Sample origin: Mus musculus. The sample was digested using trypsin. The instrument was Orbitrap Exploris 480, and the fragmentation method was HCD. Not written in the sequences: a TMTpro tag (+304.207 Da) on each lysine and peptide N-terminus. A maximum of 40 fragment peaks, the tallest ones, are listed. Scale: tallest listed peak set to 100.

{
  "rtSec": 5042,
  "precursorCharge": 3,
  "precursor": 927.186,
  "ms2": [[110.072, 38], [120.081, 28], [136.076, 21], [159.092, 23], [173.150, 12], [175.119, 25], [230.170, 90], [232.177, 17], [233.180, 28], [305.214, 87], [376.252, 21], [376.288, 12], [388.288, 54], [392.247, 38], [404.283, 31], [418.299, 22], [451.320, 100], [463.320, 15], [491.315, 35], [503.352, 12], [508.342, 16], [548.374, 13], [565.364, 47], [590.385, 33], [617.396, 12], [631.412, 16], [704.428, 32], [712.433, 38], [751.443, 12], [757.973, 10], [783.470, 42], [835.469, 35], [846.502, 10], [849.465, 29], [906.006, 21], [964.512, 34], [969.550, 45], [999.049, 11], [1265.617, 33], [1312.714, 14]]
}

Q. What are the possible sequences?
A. SVVNMEWDKIWAFNK - very high

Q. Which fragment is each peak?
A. 120.081: F immonium, 159.092: W immonium, 305.214: intact tag, 392.247: b1, 451.320: y1, 463.320: a2, 491.315: b2, 565.364: y2, 590.385: b3, 704.428: b4, 712.433: y3, 757.973: y7^2+, 783.470: y4, 835.469: b5, 849.465: b9^2+, 906.006: b10^2+, 964.512: b6, 969.550: y5, 999.049: b11^2+, 1265.617: b8

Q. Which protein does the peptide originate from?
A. Bifunctional glutamate/proline--tRNA ligase (Eprs1, Q8CGC7), residues 483 to 497.